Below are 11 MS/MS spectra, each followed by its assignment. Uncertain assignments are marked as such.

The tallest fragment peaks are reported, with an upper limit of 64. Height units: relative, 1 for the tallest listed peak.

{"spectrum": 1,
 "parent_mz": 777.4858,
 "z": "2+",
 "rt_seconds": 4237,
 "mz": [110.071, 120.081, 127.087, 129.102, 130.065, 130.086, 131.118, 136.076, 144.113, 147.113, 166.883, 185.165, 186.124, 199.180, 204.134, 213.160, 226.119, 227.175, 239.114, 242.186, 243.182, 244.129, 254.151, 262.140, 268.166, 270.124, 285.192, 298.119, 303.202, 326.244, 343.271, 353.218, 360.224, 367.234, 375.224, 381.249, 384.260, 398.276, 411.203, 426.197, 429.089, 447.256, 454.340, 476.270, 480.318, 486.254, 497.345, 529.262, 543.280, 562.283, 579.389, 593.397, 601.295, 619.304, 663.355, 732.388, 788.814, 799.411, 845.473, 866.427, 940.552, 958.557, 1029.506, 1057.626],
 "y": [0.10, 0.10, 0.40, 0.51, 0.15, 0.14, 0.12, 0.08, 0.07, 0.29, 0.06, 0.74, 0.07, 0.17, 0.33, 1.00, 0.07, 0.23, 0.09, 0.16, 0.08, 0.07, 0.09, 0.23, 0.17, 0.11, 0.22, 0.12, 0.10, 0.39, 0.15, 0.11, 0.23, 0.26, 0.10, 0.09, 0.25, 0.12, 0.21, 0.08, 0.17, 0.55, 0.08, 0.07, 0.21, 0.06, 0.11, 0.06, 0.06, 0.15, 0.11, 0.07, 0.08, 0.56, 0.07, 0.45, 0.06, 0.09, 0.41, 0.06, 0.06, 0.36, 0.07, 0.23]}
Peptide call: VLLK(carb)VIILGDSGVGK [very high]
Elemental formula: C71H128N18O20
Error: +1.2 ppm
Matched peaks: 147.113 = y(1) | 204.134 = y(2) | 303.202 = y(3) | 360.224 = y(4) | 447.256 = y(5) | 562.283 = y(6) | 619.304 = y(7) | 732.388 = y(8) | 845.473 = y(9) | 958.557 = y(10) | 1057.626 = y(11) | 213.160 = b(2) | 326.244 = b(3) | 497.345 = b(4) | 129.102 = y(1)-H2O | 130.086 = y(1)-NH3 | 186.124 = y(2)-H2O | 285.192 = y(3)-H2O | 601.295 = y(7)-H2O | 940.552 = y(10)-H2O | 480.318 = b(4)-NH3 | 579.389 = b(5)-NH3 | 185.165 = a(2) | 199.180 = int. LL-CO | 226.119 = int. SGV-H2O | 227.175 = int. LL | 244.129 = int. SGV | 384.260 = int. LK(carb)V | 398.276 = int. LLK(carb)

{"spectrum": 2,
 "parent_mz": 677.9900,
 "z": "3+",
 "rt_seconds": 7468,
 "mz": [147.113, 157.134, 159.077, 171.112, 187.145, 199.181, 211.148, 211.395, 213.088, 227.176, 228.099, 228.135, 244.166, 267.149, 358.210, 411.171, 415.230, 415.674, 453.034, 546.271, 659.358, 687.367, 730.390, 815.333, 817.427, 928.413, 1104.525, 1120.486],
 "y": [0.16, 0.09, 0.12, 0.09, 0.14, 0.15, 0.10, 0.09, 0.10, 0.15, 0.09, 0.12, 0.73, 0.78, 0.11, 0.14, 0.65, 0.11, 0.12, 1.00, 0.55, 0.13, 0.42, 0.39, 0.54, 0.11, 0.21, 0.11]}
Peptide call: (ac)-FFDSFGNLSSASAIMGNPK [high]
Elemental formula: C91H134N22O29S
Error: +3.6 ppm
Matched peaks: 147.113 = y(1) | 244.166 = y(2) | 358.210 = y(3) | 415.230 = y(4) | 546.271 = y(5) | 659.358 = y(6) | 730.390 = y(7) | 817.427 = y(8) | 159.077 = int. SA | 228.135 = int. NL

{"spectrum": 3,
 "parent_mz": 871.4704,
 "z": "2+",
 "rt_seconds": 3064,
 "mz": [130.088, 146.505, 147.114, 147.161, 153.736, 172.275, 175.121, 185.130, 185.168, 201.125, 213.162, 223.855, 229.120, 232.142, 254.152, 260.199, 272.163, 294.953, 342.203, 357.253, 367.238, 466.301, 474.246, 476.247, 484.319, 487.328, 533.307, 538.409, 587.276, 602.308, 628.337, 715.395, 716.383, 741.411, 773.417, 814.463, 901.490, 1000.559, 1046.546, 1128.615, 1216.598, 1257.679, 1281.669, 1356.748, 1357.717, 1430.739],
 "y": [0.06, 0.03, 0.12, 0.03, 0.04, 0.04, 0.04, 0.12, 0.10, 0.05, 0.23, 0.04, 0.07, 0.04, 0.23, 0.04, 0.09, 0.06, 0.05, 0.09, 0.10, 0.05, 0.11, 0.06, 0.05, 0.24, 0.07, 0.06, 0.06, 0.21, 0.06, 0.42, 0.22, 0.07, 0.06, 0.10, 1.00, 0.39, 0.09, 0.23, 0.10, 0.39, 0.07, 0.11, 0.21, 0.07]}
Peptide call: LASIVEQVSVLQNQGR as its M+1 isotope [high]
Elemental formula: C74H129N23O25
Matched peaks: 175.121 = y(1) | 232.142 = y(2) | 474.246 = y(4) | 602.308 = y(5) | 715.395 = y(6) | 814.463 = y(7) | 901.490 = y(8) | 1000.559 = y(9) | 1128.615 = y(10) | 1257.679 = y(11) | 1356.748 = y(12) | 185.130 = b(2) | 272.163 = b(3) | 484.319 = b(5) | 741.411 = b(7) | 254.152 = b(3)-H2O | 367.238 = b(4)-H2O | 466.301 = b(5)-H2O | 185.168 = int. IV-CO | 201.125 = int. SI | 213.162 = int. IV | 229.120 = int. VE | 342.203 = int. IVE

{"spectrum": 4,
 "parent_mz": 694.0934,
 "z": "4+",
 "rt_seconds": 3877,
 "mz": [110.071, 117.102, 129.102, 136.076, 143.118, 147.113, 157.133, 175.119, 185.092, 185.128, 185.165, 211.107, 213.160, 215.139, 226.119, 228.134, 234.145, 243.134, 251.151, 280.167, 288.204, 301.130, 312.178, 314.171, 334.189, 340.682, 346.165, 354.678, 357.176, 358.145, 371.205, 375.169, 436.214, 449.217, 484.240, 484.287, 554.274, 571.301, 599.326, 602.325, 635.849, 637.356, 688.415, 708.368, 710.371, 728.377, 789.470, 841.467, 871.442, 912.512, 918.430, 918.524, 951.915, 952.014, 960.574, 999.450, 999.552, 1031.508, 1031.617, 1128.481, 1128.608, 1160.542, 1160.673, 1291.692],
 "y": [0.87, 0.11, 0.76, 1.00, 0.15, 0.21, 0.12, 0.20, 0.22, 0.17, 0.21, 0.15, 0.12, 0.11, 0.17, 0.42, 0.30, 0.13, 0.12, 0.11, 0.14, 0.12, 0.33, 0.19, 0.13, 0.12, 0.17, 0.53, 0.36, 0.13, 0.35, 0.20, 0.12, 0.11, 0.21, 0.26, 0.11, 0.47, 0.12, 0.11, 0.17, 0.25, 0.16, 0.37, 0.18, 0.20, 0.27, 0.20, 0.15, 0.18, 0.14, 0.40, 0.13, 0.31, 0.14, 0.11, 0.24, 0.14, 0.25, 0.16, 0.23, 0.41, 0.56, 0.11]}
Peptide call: KMDPVHYPSLADKYESALEDLHSK [high]
Elemental formula: C123H189N31O40S
Error: +0.6 ppm
Matched peaks: 147.113 = y(1) | 234.145 = y(2) | 371.205 = y(3) | 484.287 = y(4) | 599.326 = y(5) | 710.371 = y(12)(2+) | 375.169 = b(3) | 571.301 = b(5) | 354.678 = b(6)(2+) | 436.214 = b(7)(2+) | 129.102 = y(1)-H2O | 358.145 = b(3)-NH3 | 554.274 = b(5)-NH3 | 346.165 = b(6)-NH3(2+) | 314.171 = int. ALE | 334.189 = int. PVH | 449.217 = int. DPVH | 484.240 = int. PSLAD | 110.071 = immonium H | 136.076 = immonium Y

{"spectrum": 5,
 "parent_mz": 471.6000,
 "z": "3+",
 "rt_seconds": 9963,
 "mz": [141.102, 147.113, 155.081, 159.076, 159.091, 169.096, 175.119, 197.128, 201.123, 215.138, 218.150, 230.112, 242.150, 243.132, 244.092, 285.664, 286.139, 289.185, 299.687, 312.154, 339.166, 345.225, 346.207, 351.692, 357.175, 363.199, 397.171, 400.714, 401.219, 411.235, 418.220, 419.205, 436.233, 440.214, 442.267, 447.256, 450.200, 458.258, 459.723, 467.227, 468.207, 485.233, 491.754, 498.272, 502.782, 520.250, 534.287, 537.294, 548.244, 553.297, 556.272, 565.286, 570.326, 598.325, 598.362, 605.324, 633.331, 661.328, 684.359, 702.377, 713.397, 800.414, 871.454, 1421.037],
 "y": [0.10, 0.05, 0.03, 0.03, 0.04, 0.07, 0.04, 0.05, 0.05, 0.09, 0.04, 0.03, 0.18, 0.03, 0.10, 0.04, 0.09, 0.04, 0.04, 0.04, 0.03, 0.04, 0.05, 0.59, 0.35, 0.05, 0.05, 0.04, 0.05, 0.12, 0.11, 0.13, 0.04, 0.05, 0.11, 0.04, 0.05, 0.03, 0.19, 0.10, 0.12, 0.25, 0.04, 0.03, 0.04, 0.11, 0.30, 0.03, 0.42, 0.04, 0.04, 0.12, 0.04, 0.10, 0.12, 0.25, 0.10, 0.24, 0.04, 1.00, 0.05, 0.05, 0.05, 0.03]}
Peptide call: GALQN(deam)IIPASTGAAK [low]; GALQ(deam)NIIPASTGAAK [very low]
These differ only in where the modification sits.
Matched peaks, assuming the first: 147.113 = y(1) | 218.150 = y(2) | 289.185 = y(3) | 346.207 = y(4) | 447.256 = y(5) | 534.287 = y(6) | 605.324 = y(7) | 702.377 = y(8) | 351.692 = y(8)(2+) | 242.150 = b(3) | 485.233 = b(5) | 598.325 = b(6) | 201.123 = y(2)-NH3 | 467.227 = b(5)-H2O | 468.207 = b(5)-NH3 | 570.326 = a(6) | 141.102 = int. PA-CO | 159.076 = int. AS | 169.096 = int. PA | 230.112 = int. TGA | 244.092 = int. QN(deam) | 357.175 = int. LQN(deam)

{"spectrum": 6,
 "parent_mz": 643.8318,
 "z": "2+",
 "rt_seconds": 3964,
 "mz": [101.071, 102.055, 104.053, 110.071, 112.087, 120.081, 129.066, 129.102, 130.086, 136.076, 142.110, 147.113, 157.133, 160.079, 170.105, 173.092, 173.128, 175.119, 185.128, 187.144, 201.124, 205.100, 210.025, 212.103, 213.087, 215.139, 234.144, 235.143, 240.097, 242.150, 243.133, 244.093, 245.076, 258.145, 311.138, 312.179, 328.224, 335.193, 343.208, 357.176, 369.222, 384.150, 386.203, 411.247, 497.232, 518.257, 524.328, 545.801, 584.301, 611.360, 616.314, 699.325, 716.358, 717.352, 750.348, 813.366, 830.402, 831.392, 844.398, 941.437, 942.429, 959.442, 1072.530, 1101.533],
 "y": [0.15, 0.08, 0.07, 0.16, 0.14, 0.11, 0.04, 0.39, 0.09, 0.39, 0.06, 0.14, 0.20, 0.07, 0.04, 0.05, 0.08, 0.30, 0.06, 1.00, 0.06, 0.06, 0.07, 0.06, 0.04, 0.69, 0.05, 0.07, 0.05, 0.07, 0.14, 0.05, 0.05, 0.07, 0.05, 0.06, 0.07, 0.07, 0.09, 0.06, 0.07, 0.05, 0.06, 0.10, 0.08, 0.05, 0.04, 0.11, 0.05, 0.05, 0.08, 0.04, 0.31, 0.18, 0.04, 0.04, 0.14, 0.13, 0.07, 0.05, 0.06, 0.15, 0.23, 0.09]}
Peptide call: TIIQ(deam)NPTDQQK [moderate]; TIIQN(deam)PTDQQK [very low]
These differ only in where the modification sits.
Matched peaks, assuming the first: 147.113 = y(1) | 518.257 = y(4) | 716.358 = y(6) | 830.402 = y(7) | 959.442 = y(8) | 1072.530 = y(9) | 215.139 = b(2) | 328.224 = b(3) | 129.102 = y(1)-H2O | 130.086 = y(1)-NH3 | 258.145 = y(2)-NH3 | 386.203 = y(3)-NH3 | 699.325 = y(6)-NH3 | 813.366 = y(7)-NH3 | 941.437 = y(8)-H2O | 584.301 = y(10)-H2O(2+) | 187.144 = a(2) | 212.103 = int. NP | 243.133 = int. IQ(deam) | 244.093 = int. Q(deam)N | 357.176 = int. IQ(deam)N | 101.071 = immonium Q

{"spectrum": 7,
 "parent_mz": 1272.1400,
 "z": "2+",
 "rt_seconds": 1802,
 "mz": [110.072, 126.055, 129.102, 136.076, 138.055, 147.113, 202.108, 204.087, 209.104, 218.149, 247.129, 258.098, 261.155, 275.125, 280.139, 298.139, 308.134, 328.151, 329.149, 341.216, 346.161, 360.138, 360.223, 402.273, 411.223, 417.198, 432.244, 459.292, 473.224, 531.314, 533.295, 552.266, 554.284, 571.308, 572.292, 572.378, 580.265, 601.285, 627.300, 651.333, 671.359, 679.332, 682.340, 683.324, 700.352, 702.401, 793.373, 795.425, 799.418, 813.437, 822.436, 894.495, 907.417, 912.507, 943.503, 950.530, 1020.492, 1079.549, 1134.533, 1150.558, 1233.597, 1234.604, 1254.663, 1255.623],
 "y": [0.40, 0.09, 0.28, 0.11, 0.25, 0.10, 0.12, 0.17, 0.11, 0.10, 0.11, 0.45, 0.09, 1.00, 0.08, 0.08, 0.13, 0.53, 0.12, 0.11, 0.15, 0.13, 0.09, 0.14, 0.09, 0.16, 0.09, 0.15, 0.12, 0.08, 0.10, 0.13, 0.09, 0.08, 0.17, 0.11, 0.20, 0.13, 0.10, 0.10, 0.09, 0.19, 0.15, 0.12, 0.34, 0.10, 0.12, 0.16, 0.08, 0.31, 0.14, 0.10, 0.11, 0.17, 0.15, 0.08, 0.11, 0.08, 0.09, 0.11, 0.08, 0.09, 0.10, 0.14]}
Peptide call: HHAAYVNNLNVTEEKYQEALAK as its M+1 isotope [high]
Elemental formula: C112H172N32O36
Matched peaks: 147.113 = y(1) | 218.149 = y(2) | 402.273 = y(4) | 531.314 = y(5) | 822.436 = y(7) | 950.530 = y(8) | 275.125 = b(2) | 346.161 = b(3) | 417.198 = b(4) | 580.265 = b(5) | 679.332 = b(6) | 793.373 = b(7) | 907.417 = b(8) | 1020.492 = b(9) | 1134.533 = b(10) | 129.102 = y(1)-H2O | 328.151 = b(3)-H2O | 247.129 = a(2) | 552.266 = a(5) | 651.333 = a(6) | 280.139 = int. HAA | 360.138 = int. TEE | 110.072 = immonium H | 136.076 = immonium Y

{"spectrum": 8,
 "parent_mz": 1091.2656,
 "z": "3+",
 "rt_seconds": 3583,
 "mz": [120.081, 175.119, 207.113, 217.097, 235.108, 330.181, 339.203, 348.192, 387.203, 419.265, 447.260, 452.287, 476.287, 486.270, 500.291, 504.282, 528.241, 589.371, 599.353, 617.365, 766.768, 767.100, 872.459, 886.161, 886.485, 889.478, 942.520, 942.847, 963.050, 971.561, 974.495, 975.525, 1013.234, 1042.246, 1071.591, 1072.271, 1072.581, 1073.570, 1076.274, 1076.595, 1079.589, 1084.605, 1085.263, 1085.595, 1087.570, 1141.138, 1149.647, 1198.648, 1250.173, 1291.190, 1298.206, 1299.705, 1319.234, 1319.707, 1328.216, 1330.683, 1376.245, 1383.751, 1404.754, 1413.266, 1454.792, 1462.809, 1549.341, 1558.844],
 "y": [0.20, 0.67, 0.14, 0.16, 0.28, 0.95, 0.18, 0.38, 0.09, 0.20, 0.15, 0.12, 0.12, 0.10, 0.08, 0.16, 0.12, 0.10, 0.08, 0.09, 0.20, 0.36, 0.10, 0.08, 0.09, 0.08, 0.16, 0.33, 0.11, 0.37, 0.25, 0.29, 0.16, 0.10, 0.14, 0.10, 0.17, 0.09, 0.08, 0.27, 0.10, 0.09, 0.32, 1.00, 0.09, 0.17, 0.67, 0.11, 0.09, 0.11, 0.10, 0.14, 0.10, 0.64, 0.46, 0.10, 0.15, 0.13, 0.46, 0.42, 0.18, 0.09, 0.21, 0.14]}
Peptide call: FSLVGIGGQDLNEGNRTLTLALIWQLMRR [high]
Elemental formula: C145H239N43O41S
Error: +2.8 ppm
Matched peaks: 175.119 = y(1) | 889.478 = y(6) | 971.561 = y(16)(2+) | 1149.647 = y(19)(2+) | 1299.705 = y(22)(2+) | 1328.216 = y(23)(2+) | 1413.266 = y(25)(2+) | 1462.809 = y(26)(2+) | 1013.234 = y(27)(3+) | 1042.246 = y(28)(3+) | 235.108 = b(2) | 348.192 = b(3) | 447.260 = b(4) | 504.282 = b(5) | 617.365 = b(6) | 974.495 = b(10) | 1087.570 = b(11) | 1549.341 = b(28)(2+) | 872.459 = y(6)-NH3 | 963.050 = y(16)-NH3(2+) | 1141.138 = y(19)-NH3(2+) | 1198.648 = y(20)-NH3(2+) | 1291.190 = y(22)-NH3(2+) | 1319.707 = y(23)-NH3(2+) | 1376.245 = y(24)-NH3(2+) | 1404.754 = y(25)-NH3(2+) | 217.097 = b(2)-H2O | 330.181 = b(3)-H2O | 486.270 = b(5)-H2O | 599.353 = b(6)-H2O | 207.113 = a(2) | 419.265 = a(4) | 476.287 = a(5) | 589.371 = a(6) | 1085.263 = precursor-H2O(3+) | 1085.595 = precursor-NH3(3+) | 120.081 = immonium F

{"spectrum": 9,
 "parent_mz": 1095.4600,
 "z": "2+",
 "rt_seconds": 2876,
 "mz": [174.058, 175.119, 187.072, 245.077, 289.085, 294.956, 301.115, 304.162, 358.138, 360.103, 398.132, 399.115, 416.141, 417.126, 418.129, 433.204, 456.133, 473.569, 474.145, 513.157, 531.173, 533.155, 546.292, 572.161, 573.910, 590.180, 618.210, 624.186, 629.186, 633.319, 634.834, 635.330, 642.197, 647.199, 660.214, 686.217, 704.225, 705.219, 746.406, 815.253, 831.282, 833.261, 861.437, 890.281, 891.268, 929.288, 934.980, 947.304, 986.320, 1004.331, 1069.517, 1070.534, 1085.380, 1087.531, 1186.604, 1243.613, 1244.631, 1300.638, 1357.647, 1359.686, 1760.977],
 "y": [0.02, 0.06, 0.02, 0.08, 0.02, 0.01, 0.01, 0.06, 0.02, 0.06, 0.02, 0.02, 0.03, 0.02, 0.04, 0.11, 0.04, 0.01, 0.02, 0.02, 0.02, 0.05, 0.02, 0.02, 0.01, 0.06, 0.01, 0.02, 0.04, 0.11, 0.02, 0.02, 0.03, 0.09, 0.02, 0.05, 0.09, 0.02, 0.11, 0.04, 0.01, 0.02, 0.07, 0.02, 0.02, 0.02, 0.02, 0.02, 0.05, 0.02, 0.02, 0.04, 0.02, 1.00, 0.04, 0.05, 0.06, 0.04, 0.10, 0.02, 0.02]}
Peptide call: (ac)-MDEDGGGEGGGVPEDLSLEER [very high]
Elemental formula: C87H136N24O40S
Error: -0.5 ppm
Matched peaks: 175.119 = y(1) | 304.162 = y(2) | 433.204 = y(3) | 546.292 = y(4) | 633.319 = y(5) | 746.406 = y(6) | 861.437 = y(7) | 1087.531 = y(9) | 1186.604 = y(10) | 1243.613 = y(11) | 1300.638 = y(12) | 1357.647 = y(13) | 174.058 = b(1) | 289.085 = b(2) | 418.129 = b(3) | 533.155 = b(4) | 590.180 = b(5) | 647.199 = b(6) | 704.225 = b(7) | 833.261 = b(8) | 890.281 = b(9) | 947.304 = b(10) | 1004.331 = b(11) | 1069.517 = y(9)-H2O | 572.161 = b(5)-H2O | 629.186 = b(6)-H2O | 686.217 = b(7)-H2O | 815.253 = b(8)-H2O | 929.288 = b(10)-H2O | 986.320 = b(11)-H2O | 1085.380 = b(12)-H2O | 187.072 = int. GE | 245.077 = int. DE | 301.115 = int. GGGE | 360.103 = int. DED | 417.126 = int. DEDG

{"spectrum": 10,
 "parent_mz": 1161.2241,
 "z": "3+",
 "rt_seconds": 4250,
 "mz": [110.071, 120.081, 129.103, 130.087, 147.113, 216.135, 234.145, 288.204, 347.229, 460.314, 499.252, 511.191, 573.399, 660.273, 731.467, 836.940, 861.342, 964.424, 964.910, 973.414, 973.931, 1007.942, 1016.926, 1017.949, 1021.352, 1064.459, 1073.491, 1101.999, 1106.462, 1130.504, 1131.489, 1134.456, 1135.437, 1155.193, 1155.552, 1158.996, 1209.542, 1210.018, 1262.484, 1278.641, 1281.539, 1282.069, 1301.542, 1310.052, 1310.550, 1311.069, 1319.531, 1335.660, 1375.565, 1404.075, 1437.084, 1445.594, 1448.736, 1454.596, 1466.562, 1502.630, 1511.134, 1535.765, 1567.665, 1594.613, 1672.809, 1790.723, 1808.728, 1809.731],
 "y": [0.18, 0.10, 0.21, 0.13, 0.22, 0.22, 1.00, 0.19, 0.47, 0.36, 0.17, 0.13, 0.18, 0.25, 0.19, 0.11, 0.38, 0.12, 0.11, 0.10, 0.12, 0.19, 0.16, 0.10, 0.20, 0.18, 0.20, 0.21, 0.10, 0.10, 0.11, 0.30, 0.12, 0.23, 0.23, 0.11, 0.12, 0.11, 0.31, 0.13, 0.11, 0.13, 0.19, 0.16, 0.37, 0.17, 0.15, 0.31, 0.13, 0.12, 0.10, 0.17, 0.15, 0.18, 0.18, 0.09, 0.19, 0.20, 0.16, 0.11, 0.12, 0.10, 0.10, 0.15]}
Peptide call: (ac)-KEAESC(cam)DC(cam)LQGFQLTHSLGGGTGSGMGTLLISK [low]; (ac)-KEAESC(cam)DC(cam)LQGFQLTHSLGGGTGSGMGTLLLSK [low]
The I/L forms fit the peaks equally well.
Matched peaks, assuming the first: 147.113 = y(1) | 234.145 = y(2) | 347.229 = y(3) | 460.314 = y(4) | 573.399 = y(5) | 731.467 = y(7) | 836.940 = y(18)(2+) | 1135.437 = b(9) | 973.931 = b(16)(2+) | 1282.069 = b(24)(2+) | 129.103 = y(1)-H2O | 130.087 = y(1)-NH3 | 216.135 = y(2)-H2O | 964.910 = b(16)-H2O(2+) | 1155.552 = precursor-NH3(3+) | 110.071 = immonium H | 120.081 = immonium F

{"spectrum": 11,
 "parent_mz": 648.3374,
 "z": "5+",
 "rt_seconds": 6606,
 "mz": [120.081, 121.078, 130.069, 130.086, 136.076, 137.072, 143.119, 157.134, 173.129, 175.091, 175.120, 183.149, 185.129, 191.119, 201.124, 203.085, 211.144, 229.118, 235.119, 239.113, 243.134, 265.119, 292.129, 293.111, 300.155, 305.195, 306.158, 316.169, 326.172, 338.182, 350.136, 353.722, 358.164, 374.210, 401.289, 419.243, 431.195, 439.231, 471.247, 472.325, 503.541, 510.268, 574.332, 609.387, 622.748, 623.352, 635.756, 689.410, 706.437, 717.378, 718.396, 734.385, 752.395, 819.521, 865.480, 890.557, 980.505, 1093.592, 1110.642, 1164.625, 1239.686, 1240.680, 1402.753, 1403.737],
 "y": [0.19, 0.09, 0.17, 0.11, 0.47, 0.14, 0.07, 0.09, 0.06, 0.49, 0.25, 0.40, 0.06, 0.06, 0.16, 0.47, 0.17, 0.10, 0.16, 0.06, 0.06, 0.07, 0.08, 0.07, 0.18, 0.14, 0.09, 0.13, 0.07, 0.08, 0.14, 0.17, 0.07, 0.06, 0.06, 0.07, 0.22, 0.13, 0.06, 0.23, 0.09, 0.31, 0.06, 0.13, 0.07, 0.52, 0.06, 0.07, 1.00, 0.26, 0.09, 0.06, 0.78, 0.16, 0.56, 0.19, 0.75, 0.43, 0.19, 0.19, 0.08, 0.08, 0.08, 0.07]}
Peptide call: (ac)-TTGIVMDSGDGVTHIVPIYEGYALPHAILR [high]
Elemental formula: C146H229N37O44S
Error: -1.0 ppm
Matched peaks: 175.120 = y(1) | 401.289 = y(3) | 472.325 = y(4) | 609.387 = y(5) | 305.195 = y(5)(2+) | 706.437 = y(6) | 353.722 = y(6)(2+) | 819.521 = y(7) | 890.557 = y(8) | 1110.642 = y(10) | 1239.686 = y(11) | 1402.753 = y(12) | 689.410 = y(6)-NH3 | 292.129 = int. GYA | 306.158 = int. PHA | 338.182 = int. VTH | 350.136 = int. YEG | 374.210 = int. PIY | 419.243 = int. ALPH | 136.076 = immonium Y | 1240.680 = y(11) isotope

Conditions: The sample material stems from Homo sapiens. The proteins were cleaved with trypsin. Fragmentation mode: HCD.